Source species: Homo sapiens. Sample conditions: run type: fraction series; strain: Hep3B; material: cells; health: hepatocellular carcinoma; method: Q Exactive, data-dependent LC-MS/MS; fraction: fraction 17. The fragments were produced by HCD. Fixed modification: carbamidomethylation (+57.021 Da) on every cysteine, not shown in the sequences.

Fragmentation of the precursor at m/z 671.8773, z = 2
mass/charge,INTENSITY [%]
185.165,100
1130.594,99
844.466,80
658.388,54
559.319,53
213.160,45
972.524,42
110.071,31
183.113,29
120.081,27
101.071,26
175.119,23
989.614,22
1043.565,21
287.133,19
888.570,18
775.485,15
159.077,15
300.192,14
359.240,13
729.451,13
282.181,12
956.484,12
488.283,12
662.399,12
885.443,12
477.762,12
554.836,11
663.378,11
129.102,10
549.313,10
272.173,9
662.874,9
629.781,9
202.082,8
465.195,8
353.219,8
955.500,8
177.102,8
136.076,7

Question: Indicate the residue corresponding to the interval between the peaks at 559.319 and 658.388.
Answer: Observed 99.069, residue mass 99.068, matched to valine (V).

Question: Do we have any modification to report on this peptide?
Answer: No, there is none to report.

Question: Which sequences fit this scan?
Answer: LVSAQWVAEALR
Confidence: 0.99

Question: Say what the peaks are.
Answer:
101.071	immonium Q
159.077	internal SA
175.119	y1
185.165	a2
213.160	b2
282.181	b3-H2O
287.133	internal SAQ
300.192	b3
353.219	b4-H2O
359.240	y3
477.762	y8-H2O++
488.283	y4
559.319	y5
658.388	y6
662.874	prec-H2O++
663.378	prec-H2O++ isotope
844.466	y7
955.500	y8-NH3
972.524	y8
1043.565	y9
1130.594	y10

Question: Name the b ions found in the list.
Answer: b2 and b3.

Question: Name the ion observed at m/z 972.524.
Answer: The signal at m/z 972.524 is annotated y8: the last 8 residues (QWVAEALR), charge 1+.